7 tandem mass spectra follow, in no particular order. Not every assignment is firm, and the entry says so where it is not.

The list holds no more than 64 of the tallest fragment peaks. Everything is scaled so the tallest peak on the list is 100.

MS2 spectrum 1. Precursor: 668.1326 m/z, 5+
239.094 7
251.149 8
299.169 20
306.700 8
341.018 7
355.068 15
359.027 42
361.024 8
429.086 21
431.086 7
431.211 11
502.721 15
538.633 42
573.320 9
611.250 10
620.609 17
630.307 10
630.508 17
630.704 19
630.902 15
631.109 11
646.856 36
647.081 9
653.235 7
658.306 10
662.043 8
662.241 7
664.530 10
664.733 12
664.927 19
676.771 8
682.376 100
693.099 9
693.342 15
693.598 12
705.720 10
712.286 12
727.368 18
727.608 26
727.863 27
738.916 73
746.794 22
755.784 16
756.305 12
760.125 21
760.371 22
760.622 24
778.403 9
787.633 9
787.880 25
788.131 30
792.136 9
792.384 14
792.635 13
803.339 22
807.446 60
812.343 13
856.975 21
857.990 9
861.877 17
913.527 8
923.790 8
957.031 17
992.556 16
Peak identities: 251.149 is int HL; 299.169 is b3; 306.700 is y5++; 502.721 is b9++; 538.633 is y13+++; 573.320 is y9++; 611.250 is b11++; 620.609 is b17+++; 646.856 is y10++; 658.306 is b18+++; 662.043 is y17+++; 664.530 is precursor-NH3^5; 664.733 is precursor-NH3^5 isotope; 664.927 is precursor-NH3^5 2nd isotope; 676.771 is b12++; 682.376 is y11++; 705.720 is y18+++; 712.286 is b13++; 738.916 is y12++; 746.794 is b14-H2O++; 803.339 is b15-H2O++; 807.446 is y13++; 812.343 is b15++; 856.975 is y14++; 861.877 is b16++; 913.527 is y15++; 923.790 is y24+++; 957.031 is y16++; 992.556 is y17++
Candidates:
1. GLQMHGQHDGC(+57.02)MASLVHLAFQIYEALRPR as its M+1 isotope 99%
Modified residues: carbamidomethylation on C11
Calculated monoisotopic mass: 3334.6274 Da
Explained intensity: 54%

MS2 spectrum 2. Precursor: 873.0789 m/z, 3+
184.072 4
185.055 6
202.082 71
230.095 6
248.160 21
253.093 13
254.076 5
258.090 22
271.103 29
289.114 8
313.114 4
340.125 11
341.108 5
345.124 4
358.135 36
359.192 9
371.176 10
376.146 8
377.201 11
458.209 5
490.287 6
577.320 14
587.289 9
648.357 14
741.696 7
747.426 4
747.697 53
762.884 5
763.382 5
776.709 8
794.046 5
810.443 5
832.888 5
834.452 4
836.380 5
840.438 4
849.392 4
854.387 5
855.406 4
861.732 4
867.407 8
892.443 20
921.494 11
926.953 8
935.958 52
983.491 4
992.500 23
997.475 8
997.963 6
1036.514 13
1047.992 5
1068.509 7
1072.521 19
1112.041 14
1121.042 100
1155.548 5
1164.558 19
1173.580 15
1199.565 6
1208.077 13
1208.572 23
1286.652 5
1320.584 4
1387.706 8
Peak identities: 184.072 is b2-H2O; 185.055 is b2-NH3; 202.082 is b2; 230.095 is int PC(+57.02)-CO; 248.160 is y2; 253.093 is int HD; 258.090 is int PC(+57.02); 271.103 is b3-H2O; 289.114 is b3; 340.125 is int HDS; 345.124 is int SPC(+57.02); 358.135 is b4-H2O; 359.192 is y3-H2O; 371.176 is int PC(+57.02)I; 376.146 is b4; 377.201 is y3; 458.209 is int SPC(+57.02)I; 490.287 is y4; 577.320 is y5; 587.289 is y11++; 648.357 is y6; 747.426 is y7; 762.884 is y14++; 763.382 is y14++ isotope; 776.709 is y22+++; 834.452 is y8; 892.443 is y17++; 921.494 is y9; 926.953 is y18-H2O++; 935.958 is y18++; 983.491 is y19-H2O++; 992.500 is y19++; 1036.514 is y10; 1072.521 is y20++; 1121.042 is y21++; 1164.558 is y22++; 1173.580 is y11; 1199.565 is y23-NH3++; 1208.077 is y23++; 1208.572 is y23++ isotope; 1286.652 is y12; 1387.706 is y13
Candidates:
1. NSSSPC(+57.02)ISGTTHTLHDSSVASIETK as its M+1 isotope 99%
Modified residues: carbamidomethylation on C6
Calculated monoisotopic mass: 2615.2133 Da
Explained intensity: 80%

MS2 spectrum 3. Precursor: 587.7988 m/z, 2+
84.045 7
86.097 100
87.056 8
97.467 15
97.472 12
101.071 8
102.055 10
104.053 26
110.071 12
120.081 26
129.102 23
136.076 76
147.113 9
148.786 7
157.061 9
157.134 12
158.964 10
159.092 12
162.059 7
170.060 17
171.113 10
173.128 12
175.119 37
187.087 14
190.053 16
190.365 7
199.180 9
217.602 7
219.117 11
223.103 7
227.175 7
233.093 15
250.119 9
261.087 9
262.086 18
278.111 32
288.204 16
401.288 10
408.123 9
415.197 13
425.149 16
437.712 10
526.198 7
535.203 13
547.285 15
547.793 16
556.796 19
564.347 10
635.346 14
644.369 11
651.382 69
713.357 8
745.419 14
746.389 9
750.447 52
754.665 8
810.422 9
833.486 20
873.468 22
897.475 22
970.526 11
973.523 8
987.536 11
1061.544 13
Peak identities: 86.097 is immonium L/I; 87.056 is immonium N; 104.053 is immonium M; 136.076 is immonium Y; 175.119 is y1; 199.180 is int LL-CO; 227.175 is int LL; 250.119 is a2; 261.087 is b2-NH3; 262.086 is int NM(+15.99); 278.111 is b2; 288.204 is y2; 401.288 is y3; 408.123 is b3-NH3; 425.149 is b3; 564.347 is y4; 651.382 is y5; 750.447 is y6; 833.486 is y7-CH4SO; 897.475 is y7
Candidates:
1. YNM(+15.99)VSYLLR 99%
Modified residues: oxidation on M3
Calculated monoisotopic mass: 1173.5852 Da
Explained intensity: 51%

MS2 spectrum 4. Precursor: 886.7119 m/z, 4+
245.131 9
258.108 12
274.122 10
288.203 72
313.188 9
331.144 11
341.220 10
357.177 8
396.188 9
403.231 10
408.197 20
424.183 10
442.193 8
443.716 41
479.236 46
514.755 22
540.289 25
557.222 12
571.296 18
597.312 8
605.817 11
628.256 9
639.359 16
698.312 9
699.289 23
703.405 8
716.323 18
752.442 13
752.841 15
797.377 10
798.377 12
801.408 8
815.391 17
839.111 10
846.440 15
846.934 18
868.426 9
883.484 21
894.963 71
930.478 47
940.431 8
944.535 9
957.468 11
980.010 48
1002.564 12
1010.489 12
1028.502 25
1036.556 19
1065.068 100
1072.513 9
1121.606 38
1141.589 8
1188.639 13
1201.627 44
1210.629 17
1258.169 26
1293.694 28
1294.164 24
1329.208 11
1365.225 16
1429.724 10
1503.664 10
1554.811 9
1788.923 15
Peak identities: 245.131 is int ML; 258.108 is int DAA; 274.122 is int LC(+57.02); 288.203 is y2; 313.188 is int AAVA; 331.144 is int C(+57.02)LG; 341.220 is int GIVA; 357.177 is int VDAA; 403.231 is y3; 442.193 is b5-NH3; 540.289 is y4; 557.222 is b6-NH3; 597.312 is y12-NH3++; 605.817 is y12++; 628.256 is b7-NH3; 639.359 is y5; 698.312 is b8-H2O; 699.289 is b8-NH3; 716.323 is b8; 752.442 is y6; 797.377 is b9-H2O; 798.377 is b9-H2O isotope; 815.391 is b9; 839.111 is y25+++; 846.440 is y17++; 846.934 is y17++ isotope; 868.426 is b10-H2O; 883.484 is y7; 894.963 is y18++; 930.478 is y19++; 940.431 is b11-NH3; 957.468 is b11; 980.010 is y20++; 1010.489 is b12-H2O; 1028.502 is b12; 1036.556 is y21++; 1065.068 is y22++; 1121.606 is y23++; 1141.589 is b13; 1201.627 is y24++; 1210.629 is y12; 1258.169 is y25++; 1293.694 is y26++; 1329.208 is y27++; 1554.811 is y16; 1788.923 is y18
Candidates:
1. QGSSVDAAVAAALC(+57.02)LGIVAPHSSGLGGGGVMLVHDIR as its M+1 isotope 99%
Modified residues: carbamidomethylation on C14
Calculated monoisotopic mass: 3541.8134 Da
Explained intensity: 76%

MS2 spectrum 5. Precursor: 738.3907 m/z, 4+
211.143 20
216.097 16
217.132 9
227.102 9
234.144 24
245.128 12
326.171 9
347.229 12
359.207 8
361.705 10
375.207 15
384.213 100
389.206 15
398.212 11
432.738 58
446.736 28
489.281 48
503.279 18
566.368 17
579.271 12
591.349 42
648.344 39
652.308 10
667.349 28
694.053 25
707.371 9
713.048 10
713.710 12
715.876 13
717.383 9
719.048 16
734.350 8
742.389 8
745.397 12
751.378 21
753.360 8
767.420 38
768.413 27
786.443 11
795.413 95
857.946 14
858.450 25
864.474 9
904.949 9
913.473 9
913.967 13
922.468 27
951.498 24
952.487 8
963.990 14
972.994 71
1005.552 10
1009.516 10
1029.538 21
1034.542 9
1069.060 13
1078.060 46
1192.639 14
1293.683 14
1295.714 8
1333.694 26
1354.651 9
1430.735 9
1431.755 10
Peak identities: 211.143 is int PL; 216.097 is int QS; 217.132 is int FP-CO; 234.144 is y2; 245.128 is int FP; 347.229 is y3; 389.206 is b6-H2O++; 398.212 is b6++; 432.738 is y7++; 446.736 is b7++; 503.279 is b8++; 591.349 is y5; 648.344 is b5; 707.371 is y12-NH3++; 715.876 is y12++; 719.048 is y19+++; 734.350 is y6-NH3; 751.378 is y6; 767.420 is a6; 768.413 is a6 isotope; 795.413 is b6; 857.946 is y15++; 858.450 is y15++ isotope; 864.474 is y7; 913.473 is y16-H2O++; 913.967 is y16-NH3++; 922.468 is y16++; 951.498 is y8; 952.487 is y8 isotope; 963.990 is y17-H2O++; 972.994 is y17++; 1005.552 is b8; 1029.538 is y18++; 1034.542 is b18-H2O++; 1069.060 is y19-H2O++; 1078.060 is y19++; 1192.639 is y10; 1293.683 is y11; 1430.735 is y12; 1431.755 is y12 isotope
Candidates:
1. RKESFFPLTEGNLHTIQSLC(+57.02)PFLSK as its M+1 isotope 99%
Modified residues: carbamidomethylation on C20
Calculated monoisotopic mass: 2948.5218 Da
Explained intensity: 68%

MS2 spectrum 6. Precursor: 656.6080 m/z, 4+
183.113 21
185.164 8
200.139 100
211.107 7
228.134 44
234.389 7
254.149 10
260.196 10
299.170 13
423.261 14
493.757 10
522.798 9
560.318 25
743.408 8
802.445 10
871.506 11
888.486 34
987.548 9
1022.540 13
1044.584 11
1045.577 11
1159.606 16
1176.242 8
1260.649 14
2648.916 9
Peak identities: 200.139 is a2; 211.107 is b2-NH3; 228.134 is b2; 260.196 is y2; 299.170 is b3; 423.261 is y3; 522.798 is y9++; 560.318 is y4; 888.486 is y7; 987.548 is y8; 1022.540 is b9; 1044.584 is y9; 1045.577 is y9 isotope; 1159.606 is y10; 1260.649 is y11
Candidates:
1. NLASLLLHC(+57.02)VQLTDGVSQIHYIK as its M+1 isotope 99%
Modified residues: carbamidomethylation on C9
Calculated monoisotopic mass: 2621.3999 Da
Explained intensity: 76%

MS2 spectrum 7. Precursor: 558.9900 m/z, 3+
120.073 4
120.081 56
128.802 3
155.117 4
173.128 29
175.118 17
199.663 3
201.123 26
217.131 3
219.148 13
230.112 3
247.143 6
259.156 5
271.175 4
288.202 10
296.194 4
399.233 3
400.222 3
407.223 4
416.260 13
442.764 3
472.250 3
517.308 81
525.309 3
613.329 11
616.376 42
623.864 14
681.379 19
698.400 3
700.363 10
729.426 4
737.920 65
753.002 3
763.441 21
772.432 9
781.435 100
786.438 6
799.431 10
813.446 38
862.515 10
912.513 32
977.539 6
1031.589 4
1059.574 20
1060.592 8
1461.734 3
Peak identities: no ion series assigned
Candidates: unidentified

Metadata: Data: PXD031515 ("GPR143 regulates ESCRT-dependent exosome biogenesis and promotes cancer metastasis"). Sample: Homo sapiens. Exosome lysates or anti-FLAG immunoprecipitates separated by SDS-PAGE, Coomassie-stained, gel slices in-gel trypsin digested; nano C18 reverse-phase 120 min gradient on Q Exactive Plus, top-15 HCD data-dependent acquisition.